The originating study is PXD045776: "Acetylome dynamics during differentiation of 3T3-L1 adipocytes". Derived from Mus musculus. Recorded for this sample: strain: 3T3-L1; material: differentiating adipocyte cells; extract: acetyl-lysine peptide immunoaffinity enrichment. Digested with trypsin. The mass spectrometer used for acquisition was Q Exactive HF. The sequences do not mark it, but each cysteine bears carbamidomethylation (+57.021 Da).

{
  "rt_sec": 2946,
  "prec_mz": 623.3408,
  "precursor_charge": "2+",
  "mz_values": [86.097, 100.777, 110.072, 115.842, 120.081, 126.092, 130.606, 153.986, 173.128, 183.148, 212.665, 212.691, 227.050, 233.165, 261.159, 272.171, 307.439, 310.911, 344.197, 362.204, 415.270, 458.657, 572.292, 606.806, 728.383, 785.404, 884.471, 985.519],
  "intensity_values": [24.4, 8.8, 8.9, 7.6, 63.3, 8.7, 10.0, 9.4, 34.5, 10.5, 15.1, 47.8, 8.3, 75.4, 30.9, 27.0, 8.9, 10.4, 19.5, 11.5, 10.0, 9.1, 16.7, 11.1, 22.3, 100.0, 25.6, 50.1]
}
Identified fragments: y2+ +PR = 272.171 | y4+ +YH = 572.292 | y6+ +GV = 728.383 | y7+ +G = 785.404 | y8+ +V = 884.471 | y9+ +T = 985.519 | b2+ +FL = 261.159 | b3+ +T = 362.204 | b3-H2O+ = 344.197 | a2+ = 233.165 | L/I immonium = 86.097 | H immonium = 110.072 | F immonium = 120.081
Proposed peptide: FLTVGGVYHPR (almost certain)
Modified residues: none | Elemental formula: C59H88N16O14 | Theoretical neutral mass: 1244.6666 Da | Precursor mass error: +0.4 ppm | Share of listed intensity explained: 69% | From protein: Glutathione S-transferase 3, mitochondrial (Mgst3, Q9CPU4) | Residues: 74-84 | Species: Mus musculus | Observed mass: 1244.667 Da